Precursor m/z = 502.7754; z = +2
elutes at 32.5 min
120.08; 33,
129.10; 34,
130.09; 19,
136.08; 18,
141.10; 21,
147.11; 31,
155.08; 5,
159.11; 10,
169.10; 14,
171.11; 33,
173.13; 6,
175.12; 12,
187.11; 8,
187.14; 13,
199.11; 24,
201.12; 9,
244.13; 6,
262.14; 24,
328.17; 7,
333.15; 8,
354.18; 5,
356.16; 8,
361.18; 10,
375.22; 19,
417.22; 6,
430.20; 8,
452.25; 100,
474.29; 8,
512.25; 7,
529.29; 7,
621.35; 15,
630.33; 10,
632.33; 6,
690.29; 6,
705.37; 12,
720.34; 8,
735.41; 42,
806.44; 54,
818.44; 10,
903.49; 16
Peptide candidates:
1) TPANFVLDK 99%
Modifications: none | Chemical formula: C46H73N11O14 | Precursor mass error: +2.4 ppm | Matched intensity: 76% | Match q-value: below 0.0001 | Protein match: Probable ADP-dependent glucokinase (C50D2.7, Q86S40) | Location: 430-438 | Taxon: Caenorhabditis elegans | Measured neutral mass: 1003.536 Da | Order taken from the database: none
Ions assigned:
120.08,immonium F
129.10,y(1)-H2O
130.09,y(1)-NH3
141.10,internal-PA-CO
147.11,y(1)
169.10,internal-PA
171.11,a(2)
199.11,b(2)
244.13,y(2)-H2O
262.14,y(2)
333.15,internal-ANF
361.18,internal-NFV
375.22,y(3)
430.20,internal-PANF
452.25,y(8)^2
474.29,y(4)
621.35,y(5)
630.33,b(6)
735.41,y(6)
806.44,y(7)
903.49,y(8)

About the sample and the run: The origin of the sample is Caenorhabditis elegans. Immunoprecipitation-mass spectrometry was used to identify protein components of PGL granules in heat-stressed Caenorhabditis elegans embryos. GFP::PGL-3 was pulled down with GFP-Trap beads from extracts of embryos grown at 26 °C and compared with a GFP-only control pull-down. Sample conditions: material: embryos; treatment: heat stress (26 °C); extract: GFP-Trap immunoprecipitation. The proteins were cleaved with trypsin. Instrument: Orbitrap Exploris 480; fragmentation: HCD.